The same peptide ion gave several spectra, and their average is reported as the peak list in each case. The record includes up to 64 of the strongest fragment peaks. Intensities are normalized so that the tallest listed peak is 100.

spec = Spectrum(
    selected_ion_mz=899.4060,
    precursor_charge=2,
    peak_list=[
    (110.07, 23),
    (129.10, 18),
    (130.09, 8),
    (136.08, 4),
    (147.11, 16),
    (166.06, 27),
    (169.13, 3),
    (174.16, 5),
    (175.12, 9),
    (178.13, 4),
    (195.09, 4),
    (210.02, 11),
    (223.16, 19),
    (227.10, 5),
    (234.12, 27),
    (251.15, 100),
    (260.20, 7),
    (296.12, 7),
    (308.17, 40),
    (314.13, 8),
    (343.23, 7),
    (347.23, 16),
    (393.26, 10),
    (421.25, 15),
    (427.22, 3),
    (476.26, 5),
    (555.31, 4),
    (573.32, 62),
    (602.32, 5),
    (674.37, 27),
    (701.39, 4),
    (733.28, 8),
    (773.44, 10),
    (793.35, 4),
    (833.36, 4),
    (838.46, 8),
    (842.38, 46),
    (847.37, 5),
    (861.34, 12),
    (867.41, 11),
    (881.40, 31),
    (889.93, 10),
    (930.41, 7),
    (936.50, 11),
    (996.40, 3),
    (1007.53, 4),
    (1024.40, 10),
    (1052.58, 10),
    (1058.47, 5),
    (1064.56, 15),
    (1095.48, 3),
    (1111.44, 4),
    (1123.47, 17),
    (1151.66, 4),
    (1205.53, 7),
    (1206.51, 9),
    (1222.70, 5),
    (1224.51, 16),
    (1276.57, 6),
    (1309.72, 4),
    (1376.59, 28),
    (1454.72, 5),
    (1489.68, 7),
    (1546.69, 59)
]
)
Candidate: FM(+15.99)NLAFQHMADTAER (confidence 90%)
PTMs: oxidation on M2; Chemical formula: C77H116N22O24S2; Calculated monoisotopic mass: 1796.7974 Da; Intensity explained: 8%; Cleavages seen: 6 of 14; Protein's organism: Escherichia coli; Order not fixed by the main ion series: F1-L4, M9-E14
Fragment ions: 110.07 H immonium; 175.12 y1; 793.35 y7; 867.41 precursor-CH4SO(2+); 930.41 y8; 1058.47 y9; 1205.53 y10; 1276.57 y11

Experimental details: The specimen is from Escherichia coli. Fragmented using HCD.